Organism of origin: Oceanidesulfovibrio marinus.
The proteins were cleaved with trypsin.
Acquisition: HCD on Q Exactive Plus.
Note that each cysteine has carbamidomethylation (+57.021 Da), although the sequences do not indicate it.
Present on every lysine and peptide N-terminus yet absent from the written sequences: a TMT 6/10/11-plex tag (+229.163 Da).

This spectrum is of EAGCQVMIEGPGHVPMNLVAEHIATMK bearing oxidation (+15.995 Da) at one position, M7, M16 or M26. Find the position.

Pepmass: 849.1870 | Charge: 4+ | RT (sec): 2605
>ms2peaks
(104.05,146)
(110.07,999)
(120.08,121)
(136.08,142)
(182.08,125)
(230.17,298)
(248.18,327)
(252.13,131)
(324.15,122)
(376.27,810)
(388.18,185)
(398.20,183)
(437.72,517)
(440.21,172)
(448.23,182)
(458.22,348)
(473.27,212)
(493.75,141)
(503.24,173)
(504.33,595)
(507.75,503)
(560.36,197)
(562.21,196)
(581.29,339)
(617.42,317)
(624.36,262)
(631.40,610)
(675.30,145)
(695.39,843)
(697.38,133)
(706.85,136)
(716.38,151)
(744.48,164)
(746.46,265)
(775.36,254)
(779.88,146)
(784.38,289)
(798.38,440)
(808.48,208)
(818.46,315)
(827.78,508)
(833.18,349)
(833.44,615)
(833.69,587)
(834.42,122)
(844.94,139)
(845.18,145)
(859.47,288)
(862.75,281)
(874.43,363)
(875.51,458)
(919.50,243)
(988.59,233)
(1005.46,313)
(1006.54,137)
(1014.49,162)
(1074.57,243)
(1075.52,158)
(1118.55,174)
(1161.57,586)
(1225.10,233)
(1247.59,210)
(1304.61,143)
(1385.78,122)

The site is M26, and the peptide is written EAGCQVMIEGPGHVPMNLVAEHIATM(+15.99)K. Supporting ion data: y3+ at 624.36, y4+ at 695.39 and b22+++ at 862.75. Fit: M26, not M16. Localization to M26 is in line with y4+ at 695.39, b13++ at 798.38 and b7+ at 1005.46; localization to M7 is not.

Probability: 0.99
Peak labels: 104.05 -> imm. M; 110.07 -> imm. H; 230.17 -> whole tag; 376.27 -> y1+; 473.27 -> y6++; 560.36 -> y3-CH4SO+; 624.36 -> y3+; 631.40 -> y4-CH4SO+; 695.39 -> y4+; 697.38 -> y17+++; 716.38 -> y18+++; 744.48 -> y5-CH4SO+; 775.36 -> b5+; 798.38 -> b13++; 808.48 -> y5+; 833.18 -> precursor-CH4SO++++; 833.44 -> precursor-CH4SO++++ 13C; 833.69 -> precursor-CH4SO++++ 13C2; 844.94 -> precursor-NH3++++; 845.18 -> precursor-NH3++++ 13C; 862.75 -> b22+++; 874.43 -> b6+; 1005.46 -> b7+; 1074.57 -> y7+; 1075.52 -> b18++; 1118.55 -> b8+; 1225.10 -> b21++; 1247.59 -> b9+; 1304.61 -> b10+